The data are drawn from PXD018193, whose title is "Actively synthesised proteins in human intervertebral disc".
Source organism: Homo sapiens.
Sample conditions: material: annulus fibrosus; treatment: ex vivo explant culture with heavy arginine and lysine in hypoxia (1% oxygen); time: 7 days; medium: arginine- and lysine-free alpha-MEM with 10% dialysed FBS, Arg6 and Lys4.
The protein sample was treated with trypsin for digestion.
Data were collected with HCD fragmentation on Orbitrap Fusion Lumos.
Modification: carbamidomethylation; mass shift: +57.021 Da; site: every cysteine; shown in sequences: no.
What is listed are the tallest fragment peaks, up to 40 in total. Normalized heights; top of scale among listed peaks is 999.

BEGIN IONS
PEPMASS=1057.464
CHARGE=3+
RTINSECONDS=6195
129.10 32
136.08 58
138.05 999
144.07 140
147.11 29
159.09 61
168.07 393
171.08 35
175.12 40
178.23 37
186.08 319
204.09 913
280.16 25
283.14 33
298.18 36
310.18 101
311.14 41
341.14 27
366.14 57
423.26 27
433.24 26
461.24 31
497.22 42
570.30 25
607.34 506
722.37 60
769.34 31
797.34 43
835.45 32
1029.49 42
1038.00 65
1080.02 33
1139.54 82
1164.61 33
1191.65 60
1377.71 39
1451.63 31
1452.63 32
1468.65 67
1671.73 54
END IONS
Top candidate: YFWYHN[Glycan:HexNAc3Hex3]DTLLDPSLYK, probability 90%
Modified residues: an N-glycan of composition HexNAc3Hex3 on N6
Chemical formula: C143H204N24O57
Explained intensity: 91%
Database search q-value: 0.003
Protein's organism: Homo sapiens
Observed mass: 3169.370 Da
Order not shown by the fragments: Y1-F2, Y4-H5, D7-L9, P12-S13
Interpreted peaks: 129.10: y1-H2O, 136.08: Imm-Y, 138.05: ox HexNAc fragment, 144.07: ox HexNAc fragment, 147.11: y1, 159.09: Imm-W, 168.07: ox HexNAc-2H2O, 186.08: ox HexNAc-H2O, 204.09: ox HexNAc, 280.16: internal-PSL-H2O, 283.14: a2, 298.18: internal-PSL, 310.18: y2, 311.14: b2, 366.14: ox HexHexNAc, 423.26: y3, 461.24: internal-PSLY, 497.22: b3, 607.34: y5, 722.37: y6, 769.34: a5, 797.34: b5, 835.45: y7, 1038.00: Y0^2, 1139.54: Y1^2, 1164.61: y10, 1451.63: b11-NH3, 1452.63: b11-NH3 13C, 1468.65: b11